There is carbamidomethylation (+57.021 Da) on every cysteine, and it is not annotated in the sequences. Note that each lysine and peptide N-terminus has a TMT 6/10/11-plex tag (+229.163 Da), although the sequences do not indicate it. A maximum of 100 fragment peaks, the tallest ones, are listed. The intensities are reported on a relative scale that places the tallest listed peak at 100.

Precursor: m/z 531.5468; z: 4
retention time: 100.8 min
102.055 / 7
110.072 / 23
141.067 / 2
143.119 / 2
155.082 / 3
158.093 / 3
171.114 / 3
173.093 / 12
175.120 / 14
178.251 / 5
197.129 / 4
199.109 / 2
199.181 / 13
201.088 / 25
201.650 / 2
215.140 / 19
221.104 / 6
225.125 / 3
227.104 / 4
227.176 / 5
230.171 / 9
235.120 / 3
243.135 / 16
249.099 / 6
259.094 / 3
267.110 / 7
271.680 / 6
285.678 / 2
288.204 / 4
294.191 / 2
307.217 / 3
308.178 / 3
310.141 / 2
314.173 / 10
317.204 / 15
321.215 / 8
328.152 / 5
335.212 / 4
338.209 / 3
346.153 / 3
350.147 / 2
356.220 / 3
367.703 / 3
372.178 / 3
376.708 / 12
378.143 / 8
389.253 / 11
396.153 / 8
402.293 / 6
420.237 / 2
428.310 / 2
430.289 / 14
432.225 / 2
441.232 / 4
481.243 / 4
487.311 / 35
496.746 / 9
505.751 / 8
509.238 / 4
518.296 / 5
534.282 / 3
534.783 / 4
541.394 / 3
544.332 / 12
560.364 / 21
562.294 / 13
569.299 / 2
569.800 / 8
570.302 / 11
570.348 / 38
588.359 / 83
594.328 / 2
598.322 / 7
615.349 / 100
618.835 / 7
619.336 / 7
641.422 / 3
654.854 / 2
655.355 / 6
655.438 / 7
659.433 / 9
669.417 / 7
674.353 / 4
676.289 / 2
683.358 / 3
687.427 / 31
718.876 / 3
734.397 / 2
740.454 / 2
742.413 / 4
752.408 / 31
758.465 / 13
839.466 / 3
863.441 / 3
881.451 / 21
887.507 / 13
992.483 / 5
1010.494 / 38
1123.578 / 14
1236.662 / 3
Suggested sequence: SIGTVAELIEEHPETLR
Posterior probability: 99%
PTMs: only the fixed ones | Theoretical neutral mass: 2122.1473 Da | Precursor error: +5.1 ppm | Share of listed intensity explained: 87% | Bond coverage: 16 of 16 | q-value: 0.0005 | Protein match: Transcriptional regulator, MerR family (Dhaf_4233, B8FUH0) | Cleavage: one end was not made by the enzyme
Interpreted peaks:
102.055 → imm(E)
110.072 → imm(H)
143.119 → internal IG-CO
158.093 → y1-NH3
171.114 → internal IG
173.093 → internal AE-CO
175.120 → y1
197.129 → internal TL-H2O
199.109 → internal PE-CO
199.181 → internal LI-CO
201.088 → internal AE
215.140 → internal TL
225.125 → internal EL-H2O
227.104 → internal PE
227.176 → internal LI
230.171 → cleaved tag
235.120 → internal HP
243.135 → internal EL
249.099 → internal EH-H2O
259.094 → internal EE
267.110 → internal EH
288.204 → y2
308.178 → y5^2+
310.141 → internal PET-H2O
314.173 → internal AEL
317.204 → b1
328.152 → internal PET
338.209 → internal ELI-H2O
356.220 → internal ELI
367.703 → y6-H2O^2+
372.178 → internal IEE
376.708 → y6^2+
378.143 → internal EEH-H2O
389.253 → y3
396.153 → internal EEH
402.293 → a2
430.289 → b2
432.225 → y7-H2O^2+
441.232 → y7^2+
487.311 → b3
496.746 → y8-H2O^2+
505.751 → y8^2+
509.238 → internal IEEH
518.296 → y4
560.364 → a4
562.294 → y9^2+
570.348 → b4-H2O
588.359 → b4
598.322 → y5-NH3
615.349 → y5
618.835 → y10^2+
619.336 → y10^2+ isotope
659.433 → a5
669.417 → b5-H2O
674.353 → y11-H2O^2+
683.358 → y11^2+
687.427 → b5
718.876 → y12^2+
734.397 → y6-H2O
740.454 → b6-H2O
752.408 → y6
758.465 → b6
863.441 → y7-H2O
881.451 → y7
887.507 → b7
992.483 → y8-H2O
1010.494 → y8
1123.578 → y9
1236.662 → y10

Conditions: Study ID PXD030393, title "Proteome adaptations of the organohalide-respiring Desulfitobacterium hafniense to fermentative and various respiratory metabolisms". Sample source (organism): Desulfitobacterium hafniense DCB-2. Enzymatic digestion was performed using trypsin. Instrument and fragmentation method: Orbitrap Fusion Lumos, HCD.